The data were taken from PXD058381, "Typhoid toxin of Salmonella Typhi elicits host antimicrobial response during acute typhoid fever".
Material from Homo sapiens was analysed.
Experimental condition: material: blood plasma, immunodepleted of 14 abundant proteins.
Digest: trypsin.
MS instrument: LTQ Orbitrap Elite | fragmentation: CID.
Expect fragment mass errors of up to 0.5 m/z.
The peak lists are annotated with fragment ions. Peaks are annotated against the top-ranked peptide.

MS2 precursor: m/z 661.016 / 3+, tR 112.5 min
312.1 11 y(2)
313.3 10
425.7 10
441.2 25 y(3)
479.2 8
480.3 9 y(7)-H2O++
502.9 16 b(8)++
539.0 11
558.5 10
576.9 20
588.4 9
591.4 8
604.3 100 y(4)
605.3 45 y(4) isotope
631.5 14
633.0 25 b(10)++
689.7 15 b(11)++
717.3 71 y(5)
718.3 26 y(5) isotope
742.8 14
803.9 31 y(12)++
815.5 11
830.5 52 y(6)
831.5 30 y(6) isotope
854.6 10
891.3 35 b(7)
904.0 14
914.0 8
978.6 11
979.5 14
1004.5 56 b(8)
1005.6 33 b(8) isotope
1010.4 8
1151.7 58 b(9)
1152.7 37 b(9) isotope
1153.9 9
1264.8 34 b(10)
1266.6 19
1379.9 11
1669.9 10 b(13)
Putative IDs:
* [Formyl]-FTVDRPFLFLIYEHR - 80%
* FT[Formyl]VDRPFLFLIYEHR - 5%
* anything else - 15%
Same sequence; the site is what is uncertain.
Measured neutral mass: 1980.026 Da